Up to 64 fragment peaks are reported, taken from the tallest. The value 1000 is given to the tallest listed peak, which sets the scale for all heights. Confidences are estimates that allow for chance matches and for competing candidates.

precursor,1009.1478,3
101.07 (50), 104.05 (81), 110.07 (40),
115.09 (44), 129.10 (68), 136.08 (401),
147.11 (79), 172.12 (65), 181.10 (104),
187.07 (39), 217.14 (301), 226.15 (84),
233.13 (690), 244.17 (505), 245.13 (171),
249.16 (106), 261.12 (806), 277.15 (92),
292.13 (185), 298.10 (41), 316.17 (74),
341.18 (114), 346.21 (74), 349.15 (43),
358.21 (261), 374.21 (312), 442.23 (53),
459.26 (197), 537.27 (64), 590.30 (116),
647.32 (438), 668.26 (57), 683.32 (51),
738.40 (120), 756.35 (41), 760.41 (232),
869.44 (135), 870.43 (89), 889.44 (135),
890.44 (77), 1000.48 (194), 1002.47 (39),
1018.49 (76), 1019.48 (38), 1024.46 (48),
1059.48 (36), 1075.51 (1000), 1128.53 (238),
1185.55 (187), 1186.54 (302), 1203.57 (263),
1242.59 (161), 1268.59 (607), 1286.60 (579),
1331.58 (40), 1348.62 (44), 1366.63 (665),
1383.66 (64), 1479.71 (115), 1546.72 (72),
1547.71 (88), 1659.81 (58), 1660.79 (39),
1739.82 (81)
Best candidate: MLATAIHMMQGTPYIYQGEELGMTNPK
ID confidence: 99%
Formula: C132H209N33O40S4 | Monoisotopic mass: 3024.4217 Da | Precursor error: -0.1 ppm | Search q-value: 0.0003 | From protein: Trehalose-6-phosphate hydrolase (treA, P39795) | Position in protein: 350-376 | Species: Bacillus subtilis | Residues the ladder does not order: M1-L2, T4-H7
Fragment annotation: 147.11: y1, 244.17: y2, 358.21: y3, 459.26: y4, 590.30: y5, 647.32: y6, 760.41: y7, 889.44: y8, 1018.49: y9, 1075.51: y10, 1203.57: y11, 1366.63: y12, 1479.71: y13, 1739.82: y15, 870.43: y15 2+, 245.13: b2, 316.17: b3, 738.40: b7, 869.44: b8, 1000.48: b9, 1128.53: b10, 1185.55: b11, 1286.60: b12, 1383.66: b13, 1546.72: b14, 1659.81: b15, 129.10: y1-H2O, 226.15: y2-H2O, 341.18: y3-NH3, 442.23: y4-NH3, 1186.54: y11-NH3, 1348.62: y12-H2O, 1268.59: b12-H2O, 683.32: b13-H2O 2+, 217.14: a2, 187.07: internal-GE, 233.13: internal-PY-CO, 249.16: internal-YI-CO, 261.12: internal-PY, 277.15: internal-YI, 292.13: internal-YQ, 349.15: internal-YQG, 374.21: internal-PYI, 537.27: internal-PYIY, 101.07: Imm-Q, 104.05: Imm-M, 110.07: Imm-H, 136.08: Imm-Y, 1547.71: b14 isotope

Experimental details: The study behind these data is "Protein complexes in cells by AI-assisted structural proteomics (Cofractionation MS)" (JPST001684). The sample was obtained from Bacillus subtilis subsp. subtilis str. 168. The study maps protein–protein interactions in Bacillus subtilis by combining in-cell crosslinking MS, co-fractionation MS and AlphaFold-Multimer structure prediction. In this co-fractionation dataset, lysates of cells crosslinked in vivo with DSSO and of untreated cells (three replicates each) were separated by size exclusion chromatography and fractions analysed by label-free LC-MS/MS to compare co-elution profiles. Sample conditions: strain: 168. Digestion: trypsin. Which instrument? Q Exactive.